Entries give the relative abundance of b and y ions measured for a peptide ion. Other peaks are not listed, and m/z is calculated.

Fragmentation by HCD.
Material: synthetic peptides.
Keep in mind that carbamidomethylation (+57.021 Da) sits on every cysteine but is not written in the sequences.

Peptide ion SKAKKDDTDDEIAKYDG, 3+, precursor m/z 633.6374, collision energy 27
191.066:190 y2
216.134:380 b2
272.184:20 b5^2
287.171:80 b3
329.698:40 b6^2
333.676:40 y6^2
354.130:250 y3
387.211:200 b7^2
415.266:60 b4
437.735:170 b8^2
482.225:270 y4
495.249:539 b9^2
543.361:30 b5
552.762:589 b10^2
553.262:999 y5
563.749:20 y10^2
617.283:999 b11^2
658.388:20 b6
666.346:420 y6
673.825:549 b12^2
709.344:430 b13^2
742.823:90 y13^2
773.391:270 b14^2
795.388:170 y7
806.870:130 y14^2
842.389:589 y15^2
854.923:100 b15^2
874.463:30 b8
910.415:180 y8
912.437:50 b16^2
989.490:50 b9
1025.442:70 y9
1104.517:30 b10
1126.490:50 y10
1233.559:70 b11
1346.643:30 b12
1356.544:20 y12
1417.681:50 b13

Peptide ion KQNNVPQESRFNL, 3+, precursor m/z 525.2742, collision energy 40
132.102:145 y1
243.127:26 b4^2
246.145:53 y2
257.161:131 b2
292.661:39 b5^2
318.677:13 y5^2
371.204:210 b3
393.213:26 y3
447.227:13 y7^2
485.247:999 b4
495.754:250 y8^2
549.314:92 y4
584.315:697 b5
591.305:26 b10^2
636.346:828 y5
681.368:39 b6
765.389:999 y6
809.426:26 b7
893.448:683 y7
990.500:946 y8

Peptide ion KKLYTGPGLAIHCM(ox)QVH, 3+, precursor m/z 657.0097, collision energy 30
129.102:599 b2^2
156.077:999 y1
255.145:40 y2
257.197:70 b2
370.281:50 b3
414.168:60 y6^2
470.710:20 y7^2
479.790:20 b9^2
506.229:20 y8^2
515.308:20 b10^2
530.239:20 y4
533.345:40 b4
634.392:20 b5
639.808:70 y11^2
668.318:90 y12^2
690.270:60 y5
718.842:100 y13^2
793.913:30 b14^2
800.374:80 y14^2
827.329:60 y6
856.916:110 y15^2
857.942:90 b15^2
907.476:80 b16^2
920.964:50 y16^2
940.413:30 y7
1011.450:20 y8
1029.609:30 b10
1142.693:20 b11
1181.555:20 y10

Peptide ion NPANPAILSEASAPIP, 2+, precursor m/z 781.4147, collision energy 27
116.071:999 y1
212.103:185 b2
283.140:152 b3
326.207:836 y3
397.183:369 b4
397.245:109 y4
678.357:576 b7
791.441:608 b8
878.473:174 b9
1007.516:185 b10
1078.553:250 b11
1236.622:456 b13

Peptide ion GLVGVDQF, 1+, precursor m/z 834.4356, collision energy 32
166.086:30 y1
171.113:220 b2
270.181:250 b3
294.145:170 y2
327.203:999 b4
409.172:160 y3
426.271:220 b5
508.240:30 y4
541.298:80 b6
565.262:60 y5
664.330:90 y6
669.357:40 b7

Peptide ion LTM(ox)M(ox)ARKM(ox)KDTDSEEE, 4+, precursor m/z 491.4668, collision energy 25
148.060:779 y1
215.139:150 b2
277.103:60 y2
519.907:130 b13^3
562.921:909 b14^3
605.936:999 b15^3
727.825:70 y12^2
735.841:60 b12^2
736.348:30 b6
779.357:60 b13^2
801.343:180 y13^2
843.878:220 b14^2